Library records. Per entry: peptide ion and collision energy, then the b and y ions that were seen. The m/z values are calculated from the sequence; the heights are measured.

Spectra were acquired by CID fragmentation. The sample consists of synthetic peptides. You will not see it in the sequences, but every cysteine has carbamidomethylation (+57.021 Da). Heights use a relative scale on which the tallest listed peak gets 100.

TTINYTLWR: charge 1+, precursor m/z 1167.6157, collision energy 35
361.198 78 y_2
430.230 5 b_4
474.282 100 y_3
575.330 87 y_4
593.293 32 b_5
694.341 14 b_6
738.393 64 y_5
807.425 63 b_7
852.436 48 y_6
965.520 70 y_7
993.504 29 b_8
1066.568 44 y_8

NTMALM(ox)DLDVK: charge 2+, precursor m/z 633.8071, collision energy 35
216.098 18 b_2
246.181 18 y_2
295.163 1 y_5^2+
347.138 17 b_3
361.208 26 y_3
368.681 1 y_6^2+
418.175 24 b_4
425.223 1 y_7^2+
460.742 1 y_8^2+
474.292 7 y_4
526.262 32 y_9^2+
531.260 13 b_5
576.786 17 y_10^2+
589.319 17 y_5
678.295 8 b_6
736.355 41 y_6
793.322 4 b_7
849.439 65 y_7
906.406 20 b_8
920.476 100 y_8
1021.433 30 b_9
1051.516 79 y_9
1120.501 30 b_10

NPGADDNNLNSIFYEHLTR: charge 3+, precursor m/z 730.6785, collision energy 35
212.103 3 b_2
263.658 3 y_4^2+
269.124 5 b_3
276.167 8 y_2
328.180 3 y_5^2+
340.162 8 b_4
389.251 8 y_3
409.711 7 y_6^2+
455.188 8 b_5
483.246 24 y_7^2+
526.310 21 y_4
539.788 16 y_8^2+
570.215 7 b_6
583.304 19 y_9^2+
640.325 28 y_10^2+
655.352 28 y_5
684.258 7 b_7
696.867 22 y_11^2+
753.889 13 y_12^2+
798.301 9 b_8
810.910 22 y_13^2+
818.416 31 y_6
868.424 44 y_14^2+
901.392 11 b_16^2+
911.385 7 b_9
925.937 100 y_15^2+
957.935 7 b_17^2+
961.456 83 y_16^2+
965.484 61 y_7
989.966 94 y_17^2+
1008.458 11 b_18^2+
1025.428 2 b_10
1038.493 8 y_18^2+
1078.568 8 y_8
1112.460 4 b_11
1165.600 8 y_9
1225.544 3 b_12
1279.643 7 y_10
1372.613 1 b_13
1392.727 1 y_11
1535.676 1 b_14
1664.719 1 b_15

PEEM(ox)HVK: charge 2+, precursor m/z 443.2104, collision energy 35
147.113 29 y_1
227.103 49 b_2
246.181 30 y_2
320.623 38 b_5^2+
330.163 30 y_5^2+
356.145 45 b_3
370.158 32 b_6^2+
503.181 18 b_4
530.276 21 y_4
640.240 40 b_5
659.318 100 y_5
739.308 84 b_6
788.361 42 y_6

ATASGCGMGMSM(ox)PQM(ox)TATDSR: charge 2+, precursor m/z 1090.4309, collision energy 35
377.178 3 y_3
478.226 6 y_4
548.213 1 b_6
549.263 8 y_5
585.250 1 y_10^2+
605.235 1 b_7
628.766 2 y_11^2+
650.310 14 y_6
736.275 4 b_8
788.317 1 y_14^2+
793.297 4 b_9
797.346 7 y_7
816.828 2 y_15^2+
896.843 2 y_16^2+
924.337 3 b_10
925.354 20 y_17^2+
925.404 20 y_8
968.870 18 y_18^2+
1004.388 23 y_19^2+
1011.369 2 b_11
1022.457 100 y_9
1158.405 24 b_12
1169.493 18 y_10
1255.457 1 b_13
1256.525 26 y_11
1383.516 5 b_14
1387.565 9 y_12
1444.587 27 y_13
1530.551 8 b_15
1575.627 4 y_14
1631.599 5 b_16
1632.648 14 y_15
1702.636 7 b_17
1792.679 1 y_16
1803.684 2 b_18
1849.701 1 y_17
1918.711 9 b_19
1936.733 1 y_18

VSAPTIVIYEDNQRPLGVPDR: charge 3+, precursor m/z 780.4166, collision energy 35
258.145 1 b_3
272.148 1 y_5^2+
290.146 1 y_2
355.198 1 b_4
377.216 1 y_7^2+
387.199 1 y_3
455.267 4 y_8^2+
456.245 1 b_5
486.267 1 y_4
519.296 2 y_9^2+
543.289 1 y_5
569.329 6 b_6
576.318 12 y_10^2+
633.831 9 y_11^2+
656.373 3 y_6
668.398 2 b_7
698.352 12 y_12^2+
753.425 6 y_7
793.912 2 b_14^2+
836.426 38 y_14^2+
842.439 1 b_15^2+
885.960 71 y_15^2+
898.981 1 b_16^2+
909.526 1 y_8
927.491 1 b_17^2+
942.502 13 y_16^2+
944.545 2 b_9
977.026 2 b_18^2+
993.026 7 y_17^2+
1037.585 1 y_9
1041.553 100 y_18^2+
1073.588 1 b_10
1077.071 49 y_19^2+
1083.066 1 b_20^2+
1120.587 29 y_20^2+
1151.628 1 y_10
1188.615 2 b_11
1302.658 1 b_12
1395.698 1 y_12
1430.716 1 b_13
1586.817 1 b_14

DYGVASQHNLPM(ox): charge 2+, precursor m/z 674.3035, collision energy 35
263.106 48 y_2
279.098 2 b_2
336.119 5 b_3
376.190 1 y_3
378.179 1 y_6^2+
435.187 5 b_4
457.213 1 y_8^2+
490.233 1 y_4
506.225 6 b_5
535.258 4 y_10^2+
543.254 2 b_10^2+
591.781 5 b_11^2+
593.257 2 b_6
616.790 5 y_11^2+
627.292 4 y_5
721.315 1 b_7
755.350 2 y_6
842.383 10 y_7
858.374 1 b_8
913.420 20 y_8
972.417 3 b_9
1012.488 1 y_9
1069.510 3 y_10
1085.501 100 b_10
1182.554 1 b_11

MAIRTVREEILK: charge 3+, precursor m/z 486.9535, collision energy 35
147.113 3 y_1
187.144 1 y_3^2+
203.085 1 b_2
236.639 1 b_4^2+
251.665 1 y_4^2+
260.197 1 y_2
287.163 1 b_5^2+
316.169 1 b_3
316.187 1 y_5^2+
336.697 1 b_6^2+
373.281 2 y_3
394.237 1 y_6^2+
414.747 2 b_7^2+
472.270 3 b_4
479.269 2 b_8^2+
494.295 1 y_8^2+
502.324 1 y_4
543.790 24 b_9^2+
572.346 1 y_9^2+
573.318 1 b_5
600.332 23 b_10^2+
628.888 1 y_10^2+
631.366 1 y_5
656.874 100 b_11^2+
664.406 3 y_11^2+
672.386 1 b_6
787.467 1 y_6
828.487 1 b_7
886.536 1 y_7
957.530 1 b_8
1199.656 1 b_10

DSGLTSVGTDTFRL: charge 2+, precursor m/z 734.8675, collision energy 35
260.088 3 b_3
288.203 4 y_2
373.172 6 b_4
405.211 1 y_7^2+
435.271 5 y_3
474.219 10 b_5
498.261 1 y_9^2+
536.319 8 y_4
548.785 2 y_10^2+
561.251 6 b_6
605.327 1 y_11^2+
633.838 4 y_12^2+
651.346 18 y_5
660.320 42 b_7
669.320 36 b_13^2+
677.354 2 y_13^2+
717.341 16 b_8
752.394 14 y_6
809.415 100 y_7
818.389 3 b_9
908.484 19 y_8
933.416 3 b_10
995.516 30 y_9
1034.464 3 b_11
1096.563 33 y_10
1181.532 3 b_12
1209.647 1 y_11
1266.669 1 y_12
1337.633 1 b_13

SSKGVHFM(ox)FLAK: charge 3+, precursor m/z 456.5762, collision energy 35
147.113 15 y_1
152.087 1 b_3^2+
166.121 1 y_3^2+
175.071 9 b_2
218.150 6 y_2
230.132 1 b_5^2+
239.655 1 y_4^2+
298.661 21 b_6^2+
303.166 3 b_3
313.173 1 y_5^2+
331.234 3 y_3
360.188 2 b_4
372.195 9 b_7^2+
386.707 29 y_6^2+
445.713 8 b_8^2+
459.256 2 b_5
478.302 13 y_4
504.770 3 y_8^2+
519.247 15 b_9^2+
533.281 36 y_9^2+
575.789 29 b_10^2+
596.315 25 b_6
597.329 100 y_10^2+
611.308 54 b_11^2+
625.338 14 y_5
640.845 17 y_11^2+
743.383 2 b_7
772.406 21 y_6
890.419 2 b_8
909.465 1 y_7
1008.534 1 y_8
1037.487 1 b_9
1065.555 1 y_9
1150.571 1 b_10

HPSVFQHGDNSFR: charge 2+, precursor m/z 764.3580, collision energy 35
235.119 12 b_2
322.151 1 b_3
322.187 1 y_2
348.159 1 y_6^2+
409.219 1 y_3
416.688 1 y_7^2+
417.206 1 b_7^2+
421.219 1 b_4
480.718 1 y_8^2+
503.230 2 b_9^2+
523.262 17 y_4
554.252 1 y_9^2+
560.252 1 b_10^2+
568.288 2 b_5
603.768 1 b_11^2+
603.786 1 y_10^2+
638.289 8 y_5
647.302 18 y_11^2+
677.302 2 b_12^2+
695.829 100 y_12^2+
696.346 100 b_6
832.370 8 y_7
833.405 4 b_7
890.427 1 b_8
960.428 3 y_8
1005.454 10 b_9
1107.497 9 y_9
1119.497 1 b_10
1206.529 12 b_11
1206.565 12 y_10
1293.597 41 y_11
1353.597 1 b_12
1390.650 2 y_12